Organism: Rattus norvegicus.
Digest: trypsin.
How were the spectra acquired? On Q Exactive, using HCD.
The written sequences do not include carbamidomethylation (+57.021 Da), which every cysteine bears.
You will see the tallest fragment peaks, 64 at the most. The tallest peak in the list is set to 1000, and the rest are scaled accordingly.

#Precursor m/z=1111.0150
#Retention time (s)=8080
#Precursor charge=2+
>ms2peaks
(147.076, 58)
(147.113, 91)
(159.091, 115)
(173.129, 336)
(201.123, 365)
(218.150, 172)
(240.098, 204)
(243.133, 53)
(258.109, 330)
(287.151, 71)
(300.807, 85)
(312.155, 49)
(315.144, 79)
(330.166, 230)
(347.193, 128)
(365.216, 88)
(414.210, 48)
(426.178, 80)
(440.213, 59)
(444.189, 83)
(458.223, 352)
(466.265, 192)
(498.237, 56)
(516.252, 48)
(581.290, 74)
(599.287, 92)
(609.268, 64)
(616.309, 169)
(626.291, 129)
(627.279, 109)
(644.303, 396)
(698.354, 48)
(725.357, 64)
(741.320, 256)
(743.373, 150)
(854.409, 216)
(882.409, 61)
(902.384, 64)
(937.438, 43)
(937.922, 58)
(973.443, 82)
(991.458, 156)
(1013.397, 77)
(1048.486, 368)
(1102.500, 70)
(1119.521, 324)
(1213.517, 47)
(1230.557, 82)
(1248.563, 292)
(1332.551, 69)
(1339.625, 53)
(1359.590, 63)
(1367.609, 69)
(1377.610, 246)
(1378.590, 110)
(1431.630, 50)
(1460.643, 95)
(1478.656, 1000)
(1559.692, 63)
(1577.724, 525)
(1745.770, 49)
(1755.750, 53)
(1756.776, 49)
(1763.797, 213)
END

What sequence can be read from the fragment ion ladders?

Converting the precursor at m/z 1111.0150 (2+) to neutral mass gives 2220.015 Da.

For the y series, read from the C-terminus and start from water plus a proton (19.018):
y1 147.113: +128.095 = K
y2 218.150: +71.037 = A
y3 365.216: +147.066 = F
y4 466.265: +101.049 = T
y5 581.290: +115.025 = D
y6 741.320: +160.030 = C(+57.02)
y7 854.409: +113.089 = L/I
y8 991.458: +137.049 = H
y9 1048.486: +57.028 = G
y10 1119.521: +71.035 = A
y11 1248.563: +129.042 = E
y12 1377.610: +129.047 = E
y13 1478.656: +101.046 = T
y14 1577.724: +99.068 = V
y15 1763.797: +186.073 = W
Difference between MH+ and the last y ion: 457.23 = unidentified residues

b series read N-terminus first; origin at a proton (1.007):
b2 201.123: +200.116 = a gap, perhaps L/I + S, or T + V
b3 330.166: +129.043 = E
b4 458.223: +128.057 = Q
b5 644.303: +186.080 = W
b6 743.373: +99.070 = V
b 1102.500: +359.127 = unidentified residues
b 1230.557: +128.057 = a gap, perhaps Q, or A + G
b 1367.609: +137.052 = H
b 1755.750: +388.141 = unidentified residues

So far the sequence reads [200.116]EQWVTEEAGHLCDTFAK, with masses in place of the unread parts. L stands for leucine or isoleucine, which have the same mass.

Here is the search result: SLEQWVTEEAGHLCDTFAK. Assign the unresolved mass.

The gap of 200.116 is SL, calculated 200.116.
The whole peptide comes to 2220.016 Da, against 2220.015 measured.

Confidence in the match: almost certain
Fragment annotation:
m/z 147.113: y1
m/z 159.091: immonium W
m/z 173.129: a2
m/z 201.123: b2
m/z 218.150: y2
m/z 240.098: int(EQ-H2O)
m/z 243.133: int(LE)
m/z 258.109: int(EQ)
m/z 287.151: int(QW-CO)
m/z 312.155: b3-H2O
m/z 315.144: int(QW)
m/z 330.166: b3
m/z 365.216: y3
m/z 414.210: int(QWV)
m/z 426.178: int(EQW-H2O)
m/z 440.213: b4-H2O
m/z 444.189: int(EQW)
m/z 458.223: b4
m/z 466.265: y4
m/z 581.290: y5
m/z 616.309: a5
m/z 626.291: b5-H2O
m/z 627.279: b5-NH3
m/z 644.303: b5
m/z 725.357: b6-H2O
m/z 741.320: y6
m/z 743.373: b6
m/z 854.409: y7
m/z 882.409: y15^2+
m/z 937.438: y16-H2O^2+
m/z 937.922: y16-NH3^2+
m/z 991.458: y8
m/z 1048.486: y9
m/z 1102.500: b9
m/z 1119.521: y10
m/z 1213.517: b11-NH3
m/z 1230.557: b11
m/z 1248.563: y11
m/z 1339.625: a12
m/z 1359.590: y12-H2O
m/z 1367.609: b12
m/z 1377.610: y12
m/z 1460.643: y13-H2O
m/z 1478.656: y13
m/z 1559.692: y14-H2O
m/z 1577.724: y14
m/z 1745.770: y15-H2O
m/z 1755.750: b15
m/z 1763.797: y15